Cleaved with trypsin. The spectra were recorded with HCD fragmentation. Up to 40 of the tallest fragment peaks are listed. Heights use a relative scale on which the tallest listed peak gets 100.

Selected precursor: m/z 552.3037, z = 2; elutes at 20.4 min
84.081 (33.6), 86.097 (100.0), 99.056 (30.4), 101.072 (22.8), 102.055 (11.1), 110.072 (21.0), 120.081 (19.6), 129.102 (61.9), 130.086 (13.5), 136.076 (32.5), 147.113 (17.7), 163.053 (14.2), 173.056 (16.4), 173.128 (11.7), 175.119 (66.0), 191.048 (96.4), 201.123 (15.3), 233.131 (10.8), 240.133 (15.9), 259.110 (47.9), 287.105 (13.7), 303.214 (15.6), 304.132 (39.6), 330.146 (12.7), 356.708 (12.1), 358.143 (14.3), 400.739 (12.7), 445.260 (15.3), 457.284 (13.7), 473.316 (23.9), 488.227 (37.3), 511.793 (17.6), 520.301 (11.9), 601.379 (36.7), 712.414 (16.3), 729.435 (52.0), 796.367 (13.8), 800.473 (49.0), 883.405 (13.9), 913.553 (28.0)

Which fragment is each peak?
[(175.12, "y1 +R"), (303.21, "y2 +K"), (473.32, "y4 +AV"), (601.38, "y5 +Q"), (729.44, "y6 +Q"), (800.47, "y7 +A"), (400.74, "y7^2"), (913.55, "y8 +L"), (457.28, "y8^2"), (191.05, "b1 +(+43.01)-M(+15.99)"), (304.13, "b2 +L"), (712.41, "y6-17"), (356.71, "y6-17^2"), (240.13, "b2-64"), (163.05, "a1"), (520.30, "parent-64^2"), (84.08, "immonium K-17"), (86.10, "immonium L/I"), (101.07, "immonium Q")]

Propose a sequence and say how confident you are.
{"(+43.01)-M(+15.99)LAQQAVKR": "very high"}

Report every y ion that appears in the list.
y1, y2, y4, y5, y6, y7 and y8.

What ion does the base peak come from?
m/z: 86.097 | Ion: immonium L/I | Description: the immonium ion of leucine or isoleucine

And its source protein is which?
Dolichyl-diphosphooligosaccharide--protein glycosyltransferase subunit 2 (RPN2, P04844), residues 620 to 628.